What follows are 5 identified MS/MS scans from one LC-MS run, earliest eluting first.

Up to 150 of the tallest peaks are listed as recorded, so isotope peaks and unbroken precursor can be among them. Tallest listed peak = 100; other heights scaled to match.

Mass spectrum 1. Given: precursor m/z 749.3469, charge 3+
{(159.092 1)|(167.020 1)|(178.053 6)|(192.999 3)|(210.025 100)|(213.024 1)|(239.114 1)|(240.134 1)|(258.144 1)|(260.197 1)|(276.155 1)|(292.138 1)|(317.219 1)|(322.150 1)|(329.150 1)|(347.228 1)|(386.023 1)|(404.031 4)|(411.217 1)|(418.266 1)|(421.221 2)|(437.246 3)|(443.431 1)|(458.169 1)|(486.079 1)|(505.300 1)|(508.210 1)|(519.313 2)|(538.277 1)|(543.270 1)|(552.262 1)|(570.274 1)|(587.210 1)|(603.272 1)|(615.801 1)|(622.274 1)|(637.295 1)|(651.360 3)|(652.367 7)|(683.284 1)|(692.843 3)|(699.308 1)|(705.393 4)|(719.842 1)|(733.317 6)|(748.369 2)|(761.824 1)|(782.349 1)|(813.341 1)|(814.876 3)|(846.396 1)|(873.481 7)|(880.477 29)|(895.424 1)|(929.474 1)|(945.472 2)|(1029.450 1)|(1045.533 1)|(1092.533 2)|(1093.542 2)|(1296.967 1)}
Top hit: HTTVMENTDGNGDPAWTTGLK at M+1 - 0.85
Elemental formula: C94H145N27O35S | Monoisotopic mass: 2244.0117 Da | Taxon: Salmo salar | Residues whose order the peaks leave open: H1-T2, T3-M5, N7-N11, G12-D13, P14-A15, L20-K21
Annotated peaks:
873.481	y(8)
705.393	y(6)
437.246	y(8)++
519.313	y(5)
421.221	b(4)-H2O
260.197	y(2)
317.219	y(3)
418.266	y(4)
322.150	b(3)-H2O
159.092	immonium W
699.308	b(6)
1045.533	y(10)
570.274	b(5)
239.114	b(2)
552.262	b(5)-H2O

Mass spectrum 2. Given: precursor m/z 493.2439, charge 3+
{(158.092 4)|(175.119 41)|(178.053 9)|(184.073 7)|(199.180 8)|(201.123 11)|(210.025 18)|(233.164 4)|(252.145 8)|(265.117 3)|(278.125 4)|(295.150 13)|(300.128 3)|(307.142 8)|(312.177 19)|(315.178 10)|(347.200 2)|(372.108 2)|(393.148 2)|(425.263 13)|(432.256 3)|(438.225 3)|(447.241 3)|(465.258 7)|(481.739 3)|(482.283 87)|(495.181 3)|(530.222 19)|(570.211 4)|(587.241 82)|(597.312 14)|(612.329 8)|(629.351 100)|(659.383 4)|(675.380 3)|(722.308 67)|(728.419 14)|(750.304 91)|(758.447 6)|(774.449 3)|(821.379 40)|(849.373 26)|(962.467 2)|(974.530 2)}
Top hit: [Formyl]-DRTEGYVFGLHR - 0.85
Elemental formula: C65H96N20O20 | Monoisotopic mass: 1476.7110 Da | Taxon: Salmo salar | Residues whose order the peaks leave open: D1-R2, T3-E4
Annotated peaks:
629.351	y(5)
750.304	b(6)
482.283	y(4)
587.241	b(5)
722.308	a(6)
175.119	y(1)
821.379	a(7)
849.373	b(7)
530.222	b(4)
312.177	y(2)
728.419	y(6)
295.150	y(2)-NH3
425.263	y(3)
315.178	y(5)++
612.329	y(5)-NH3
465.258	y(4)-NH3
570.211	b(5)-NH3
158.092	y(1)-NH3
300.128	b(2)

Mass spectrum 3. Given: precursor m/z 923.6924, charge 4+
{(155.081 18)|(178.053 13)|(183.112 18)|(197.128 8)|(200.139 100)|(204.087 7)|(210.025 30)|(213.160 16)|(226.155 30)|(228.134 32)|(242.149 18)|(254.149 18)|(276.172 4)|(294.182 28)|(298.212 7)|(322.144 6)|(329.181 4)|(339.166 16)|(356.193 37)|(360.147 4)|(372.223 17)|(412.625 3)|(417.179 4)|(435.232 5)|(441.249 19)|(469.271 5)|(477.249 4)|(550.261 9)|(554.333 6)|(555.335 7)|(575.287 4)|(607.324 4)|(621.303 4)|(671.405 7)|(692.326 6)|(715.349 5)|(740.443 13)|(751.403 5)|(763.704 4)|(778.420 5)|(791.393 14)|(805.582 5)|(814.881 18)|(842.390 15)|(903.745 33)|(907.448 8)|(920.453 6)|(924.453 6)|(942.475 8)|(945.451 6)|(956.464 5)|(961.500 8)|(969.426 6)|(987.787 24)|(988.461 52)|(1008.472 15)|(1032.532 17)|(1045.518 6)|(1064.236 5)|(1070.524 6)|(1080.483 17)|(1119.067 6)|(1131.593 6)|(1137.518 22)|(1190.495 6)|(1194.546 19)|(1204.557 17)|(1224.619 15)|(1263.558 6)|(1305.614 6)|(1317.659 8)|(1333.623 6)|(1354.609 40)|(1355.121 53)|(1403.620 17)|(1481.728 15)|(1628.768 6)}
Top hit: NIQLDFPGVPSHLDAAVEC[Carbamidomethyl]PKGEC[Carbamidomethyl]N[Deamidated]SDSVLFFK - 0.85
Elemental formula: C163H247N41O53S2 | Monoisotopic mass: 3690.7334 Da | Taxon: Salmo salar | Residues whose order the peaks leave open: N1-I2, D5-F6, P7-V9, P10-L13, D14-C19, P20-K21, G22-N25, S26-D27, S28-V29, F32-K33
Annotated peaks:
200.139	a(2)
1355.121	y(24)++ 13C
1354.609	y(24)++
356.193	b(3)
228.134	b(2)
294.182	y(2)
987.787	y(27)+++
1137.518	y(20)++
441.249	y(3)
254.149	int. PGV
814.881	y(14)++
242.149	int. AAV
1403.620	y(12)
339.166	b(3)-NH3
740.443	y(6)
550.261	int. PSHLD
942.475	y(8)
1628.768	y(14)
554.333	y(4)
435.232	int. PSHL
469.271	b(4)
763.704	b(21)+++
417.179	int. DFPG
276.172	y(2)-H2O

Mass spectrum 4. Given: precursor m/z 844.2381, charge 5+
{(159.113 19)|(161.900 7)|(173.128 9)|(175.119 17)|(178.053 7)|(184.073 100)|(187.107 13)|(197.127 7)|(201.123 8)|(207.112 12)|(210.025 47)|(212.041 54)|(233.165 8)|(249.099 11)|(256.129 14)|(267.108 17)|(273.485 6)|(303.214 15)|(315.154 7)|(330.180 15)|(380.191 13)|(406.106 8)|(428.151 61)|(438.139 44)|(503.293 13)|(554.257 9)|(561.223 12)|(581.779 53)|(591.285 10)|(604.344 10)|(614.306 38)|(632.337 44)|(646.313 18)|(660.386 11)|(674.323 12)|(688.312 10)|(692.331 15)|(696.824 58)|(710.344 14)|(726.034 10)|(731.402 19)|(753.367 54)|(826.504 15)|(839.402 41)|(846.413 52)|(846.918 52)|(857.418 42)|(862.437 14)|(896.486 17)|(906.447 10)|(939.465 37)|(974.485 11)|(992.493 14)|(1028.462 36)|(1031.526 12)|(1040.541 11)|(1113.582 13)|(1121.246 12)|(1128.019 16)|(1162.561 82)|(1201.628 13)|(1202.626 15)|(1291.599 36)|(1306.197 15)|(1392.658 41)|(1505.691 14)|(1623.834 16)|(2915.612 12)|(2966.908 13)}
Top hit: EHITQTFPNINDLVKQSIFISVSVLTEGGGEMVEAEKR at M+1 - 0.85
Elemental formula: C185H299N49O61S | Monoisotopic mass: 4215.1522 Da | Residues whose order the peaks leave open: E1-H2, T4-T6, P8-F19, S21-V22, S23-V24, G28-E31, A35-E36
Annotated peaks:
1162.561	y(11)
696.824	y(13)++
753.367	y(14)++
581.779	y(11)++
846.918	y(16)++ 13C
846.413	y(16)++
632.337	y(5)
857.418	b(7)
839.402	b(7)-H2O
1392.658	y(13)
939.465	y(18)++
1291.599	y(12)
159.113	int. SV-CO
731.402	y(6)
646.313	y(12)++
175.119	y(1)
267.108	b(2)
692.331	b(6)-H2O
303.214	y(2)
710.344	b(6)
862.437	y(7)
187.107	int. SV
503.293	y(4)
380.191	b(3)
1113.582	b(19)++
1031.526	b(18)-NH3++
974.485	b(17)-H2O++
249.099	b(2)-H2O
591.285	b(5)-H2O
688.312	y(13)-NH3++
554.257	int. PNIND
173.128	int. SI-CO
201.123	int. SI

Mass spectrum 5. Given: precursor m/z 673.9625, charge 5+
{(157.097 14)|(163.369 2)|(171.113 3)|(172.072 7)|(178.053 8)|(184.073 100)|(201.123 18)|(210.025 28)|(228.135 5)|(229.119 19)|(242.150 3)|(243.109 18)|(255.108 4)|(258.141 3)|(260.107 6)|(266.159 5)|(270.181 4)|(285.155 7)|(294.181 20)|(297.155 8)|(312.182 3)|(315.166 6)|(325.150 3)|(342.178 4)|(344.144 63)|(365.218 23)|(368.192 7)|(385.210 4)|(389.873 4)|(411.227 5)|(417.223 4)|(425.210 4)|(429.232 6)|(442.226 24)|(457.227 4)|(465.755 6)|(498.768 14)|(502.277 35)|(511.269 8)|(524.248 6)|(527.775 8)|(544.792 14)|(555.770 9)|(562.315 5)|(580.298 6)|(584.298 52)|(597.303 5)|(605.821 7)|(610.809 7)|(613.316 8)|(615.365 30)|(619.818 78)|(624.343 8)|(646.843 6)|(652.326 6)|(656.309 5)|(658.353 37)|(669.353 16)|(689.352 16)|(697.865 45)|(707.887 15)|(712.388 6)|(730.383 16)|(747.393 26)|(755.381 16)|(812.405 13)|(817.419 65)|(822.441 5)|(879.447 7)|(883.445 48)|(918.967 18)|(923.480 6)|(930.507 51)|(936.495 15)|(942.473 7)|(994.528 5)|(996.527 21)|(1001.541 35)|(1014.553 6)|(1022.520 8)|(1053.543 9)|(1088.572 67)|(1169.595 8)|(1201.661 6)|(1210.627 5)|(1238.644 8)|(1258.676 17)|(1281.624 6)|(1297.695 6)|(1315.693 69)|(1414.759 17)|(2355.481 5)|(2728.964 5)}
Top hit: KHGSTIMGAIGNAVGVIDDLVGGLSALSDLHAFK at M+2 - 0.99
Elemental formula: C148H243N41O46S | Monoisotopic mass: 3362.7657 Da | Taxon: Salmo salar | Residues whose order the peaks leave open: K1-H2, S4-T5, F33-K34
Annotated peaks:
619.818	b(13)++
1315.693	y(13)
1088.572	y(10)
817.419	y(7)
344.144	int. IDD
584.298	b(12)++
930.507	y(8)
883.445	b(9)
697.865	b(15)++
658.353	y(13)++
502.277	y(4)
1001.541	y(9)
615.365	y(5)
747.393	b(16)++
442.226	b(9)++
365.218	y(3)
996.527	b(10)
294.181	y(2)
229.119	int. ID
918.967	b(19)++
243.109	int. GNA
201.123	int. LS
1414.759	y(14)
1258.676	y(12)
730.383	y(6)
755.381	b(7)
689.352	b(15)-NH3++
669.353	b(14)++
707.887	y(14)++
498.768	b(10)++
157.097	int. VG
544.792	y(10)++
812.405	b(8)
1053.543	b(11)
624.343	b(6)
511.269	b(5)
1238.644	b(13)
172.072	int. GN
610.809	b(13)-H2O++
285.155	int. IGN
879.447	y(17)++
1297.695	y(13)-H2O
315.166	int. GGLS
1014.553	y(31)+++
712.388	y(6)-H2O
260.107	int. MGA
1201.661	y(11)
429.232	int. LSDL
465.755	y(8)++
266.159	b(2)
1210.627	a(13)
228.135	int. AVG
457.227	int. IDDL
385.210	int. GVID
342.178	int. GNAV
270.181	int. GVI
389.873	b(12)+++
171.113	int. IG
242.150	int. GAI

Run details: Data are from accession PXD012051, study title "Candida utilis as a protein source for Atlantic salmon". This one is from Salmo salar. Recorded for this sample: material: blood plasma. Cleaved with trypsin. Instrument | Q Exactive.